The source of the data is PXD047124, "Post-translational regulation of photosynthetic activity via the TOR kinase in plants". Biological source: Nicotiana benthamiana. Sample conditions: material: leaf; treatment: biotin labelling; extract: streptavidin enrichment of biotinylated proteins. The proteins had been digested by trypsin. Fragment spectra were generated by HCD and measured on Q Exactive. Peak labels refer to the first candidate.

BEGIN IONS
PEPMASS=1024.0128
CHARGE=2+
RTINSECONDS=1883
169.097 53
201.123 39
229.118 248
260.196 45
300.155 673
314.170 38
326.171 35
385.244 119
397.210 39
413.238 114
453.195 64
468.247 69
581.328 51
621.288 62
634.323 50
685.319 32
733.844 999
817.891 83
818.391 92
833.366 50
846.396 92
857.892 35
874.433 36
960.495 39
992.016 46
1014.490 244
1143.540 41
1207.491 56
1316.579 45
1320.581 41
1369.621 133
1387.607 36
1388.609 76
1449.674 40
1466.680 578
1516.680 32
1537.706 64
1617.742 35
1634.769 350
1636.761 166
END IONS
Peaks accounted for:
- PA internal, 169.097
- a2, 201.123
- b2, 229.118
- y2, 260.196
- b3, 300.155
- EAL internal, 314.170
- a4, 385.244
- b4, 413.238
- PPEE internal, 453.195
- b6, 581.328
- PAPPEE internal, 621.288
- y5, 634.323
- y12^2, 685.319
- y13^2, 733.844
- y15^2, 817.891
- y15^2 M+1, 818.391
- y7, 846.396
- y16^2, 874.433
- y9, 1014.490
- y10, 1143.540
- y12, 1369.621
- y13, 1466.680
- y14, 1537.706
- y15-17, 1617.742
- y15, 1634.769
Likeliest peptide: VEALPAPPEEPAPDMNEIK
Estimated confidence: fairly confident
Modifications: none
Calculated monoisotopic mass: 2045.9980 Da
Share of listed intensity explained: 84%
Cleavages seen: 11 of 18
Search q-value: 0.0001
Observed mass: 2046.011 Da
Residues the ladder does not order: V1-E2, P8-E9, P11-A12, P13-D14, M15-E17, I18-K19